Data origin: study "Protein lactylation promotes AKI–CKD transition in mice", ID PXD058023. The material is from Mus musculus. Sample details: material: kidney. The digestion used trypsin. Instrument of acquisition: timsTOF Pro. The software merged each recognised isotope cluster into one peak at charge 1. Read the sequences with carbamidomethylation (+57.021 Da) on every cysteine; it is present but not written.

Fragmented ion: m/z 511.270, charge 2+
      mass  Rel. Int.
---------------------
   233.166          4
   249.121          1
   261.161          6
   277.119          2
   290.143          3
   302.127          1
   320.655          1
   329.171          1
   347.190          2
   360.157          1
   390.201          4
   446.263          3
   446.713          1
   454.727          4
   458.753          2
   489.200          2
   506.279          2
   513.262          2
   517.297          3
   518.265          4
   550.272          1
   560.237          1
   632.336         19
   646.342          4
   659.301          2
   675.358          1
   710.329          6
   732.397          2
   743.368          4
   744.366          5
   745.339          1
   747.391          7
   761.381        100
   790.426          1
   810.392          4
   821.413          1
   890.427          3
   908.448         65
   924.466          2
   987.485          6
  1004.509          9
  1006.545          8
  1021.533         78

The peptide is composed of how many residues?
It contains 7 residues.

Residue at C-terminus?
Arginine, symbol R.

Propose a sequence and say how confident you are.
IFEQK[hydroxyisobutyryl]DR (highly likely, 90%)

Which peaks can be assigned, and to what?
a_2: 233.166
int FE-28: 249.121
b_2: 261.161
int FE: 277.119
y_2: 290.143
b_3: 390.201
y_6^2: 454.727
b_4: 518.265
y_4: 632.336
b_5: 732.397
y_5-18: 743.368
y_5-17: 744.366
y_5: 761.381
y_6-18: 890.427
y_6: 908.448
p: 1021.533